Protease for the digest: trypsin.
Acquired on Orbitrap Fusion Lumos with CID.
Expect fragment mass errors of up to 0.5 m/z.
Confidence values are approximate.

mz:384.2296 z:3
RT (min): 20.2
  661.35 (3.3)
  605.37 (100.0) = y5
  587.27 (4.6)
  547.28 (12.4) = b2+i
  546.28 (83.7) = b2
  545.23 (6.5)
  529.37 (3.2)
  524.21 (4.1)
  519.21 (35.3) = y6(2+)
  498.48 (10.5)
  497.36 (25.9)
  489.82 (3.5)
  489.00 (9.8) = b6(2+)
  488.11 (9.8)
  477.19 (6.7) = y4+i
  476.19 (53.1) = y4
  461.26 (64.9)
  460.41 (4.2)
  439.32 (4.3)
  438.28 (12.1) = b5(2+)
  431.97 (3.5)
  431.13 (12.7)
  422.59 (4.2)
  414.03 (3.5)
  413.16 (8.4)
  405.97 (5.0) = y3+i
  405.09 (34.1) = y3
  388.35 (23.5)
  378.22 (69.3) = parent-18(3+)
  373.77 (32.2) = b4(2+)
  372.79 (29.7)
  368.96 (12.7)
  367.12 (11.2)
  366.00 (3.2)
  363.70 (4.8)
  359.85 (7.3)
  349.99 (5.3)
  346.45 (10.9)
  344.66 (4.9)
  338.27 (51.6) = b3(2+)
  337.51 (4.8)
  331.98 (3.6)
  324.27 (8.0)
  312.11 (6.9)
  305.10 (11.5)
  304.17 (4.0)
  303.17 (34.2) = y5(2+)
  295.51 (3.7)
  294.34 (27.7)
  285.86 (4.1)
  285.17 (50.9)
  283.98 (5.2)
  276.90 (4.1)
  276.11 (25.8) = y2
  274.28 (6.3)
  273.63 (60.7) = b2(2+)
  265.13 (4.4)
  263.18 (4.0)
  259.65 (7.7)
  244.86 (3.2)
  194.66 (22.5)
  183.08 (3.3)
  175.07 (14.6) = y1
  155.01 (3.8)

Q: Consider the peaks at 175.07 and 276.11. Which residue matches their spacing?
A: Subtraction gives 101.04, which matches the residue mass of threonine (T) (101.05).

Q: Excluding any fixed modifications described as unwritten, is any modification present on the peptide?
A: Yes, the peptide is modified: a TMTpro tag on K2.

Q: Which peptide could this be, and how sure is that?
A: LK[TMTpro]EAETR
Estimated probability: 99%

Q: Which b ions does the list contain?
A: b2, b3, b4, b5 and b6.

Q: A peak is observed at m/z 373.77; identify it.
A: The ion observed at m/z 373.77 is b4(2+). It represents the first 4 residues (LKEA), charge 2+.

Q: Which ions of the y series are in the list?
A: y1, y2, y3, y4, y5 and y6.